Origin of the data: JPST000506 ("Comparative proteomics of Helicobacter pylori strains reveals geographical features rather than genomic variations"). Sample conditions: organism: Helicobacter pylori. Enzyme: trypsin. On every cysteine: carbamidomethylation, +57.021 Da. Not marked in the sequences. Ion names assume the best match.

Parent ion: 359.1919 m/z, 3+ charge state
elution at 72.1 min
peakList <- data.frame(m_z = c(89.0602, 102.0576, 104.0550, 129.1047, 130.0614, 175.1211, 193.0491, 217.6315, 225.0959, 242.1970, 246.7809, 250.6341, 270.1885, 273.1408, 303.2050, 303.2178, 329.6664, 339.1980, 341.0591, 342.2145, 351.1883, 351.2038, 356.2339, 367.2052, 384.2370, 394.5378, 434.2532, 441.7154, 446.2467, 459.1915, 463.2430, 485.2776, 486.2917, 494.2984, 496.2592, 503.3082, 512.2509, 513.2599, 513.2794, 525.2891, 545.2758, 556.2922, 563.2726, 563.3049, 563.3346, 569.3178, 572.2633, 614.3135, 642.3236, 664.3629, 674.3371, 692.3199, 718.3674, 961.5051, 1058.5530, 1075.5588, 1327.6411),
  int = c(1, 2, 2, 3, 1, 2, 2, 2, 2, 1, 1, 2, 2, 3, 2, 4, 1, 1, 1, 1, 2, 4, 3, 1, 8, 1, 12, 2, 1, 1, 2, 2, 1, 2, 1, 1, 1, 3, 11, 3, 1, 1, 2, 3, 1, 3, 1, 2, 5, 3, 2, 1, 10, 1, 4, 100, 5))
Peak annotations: 175.12 (y1 +R); 303.22 (y2 +K); 434.25 (y3 +M); 217.63 (y3^2+); 563.30 (y4 +E); 270.19 (b2 +RL); 384.24 (b3 +N); 513.28 (b4 +E); 642.32 (b5 +E); 545.28 (y4-18); 674.34 (y5-18); 367.21 (b3-17); 496.26 (b4-17); 242.20 (a2); 356.23 (a3); 104.06 (imm. M)
Proposed sequence: RLNEEMKR [0.99]
Elemental formula: C43H78N16O14S | Theoretical neutral mass: 1074.5604 Da | Share of listed intensity explained: 25% | Order not shown by the fragments: R1-L2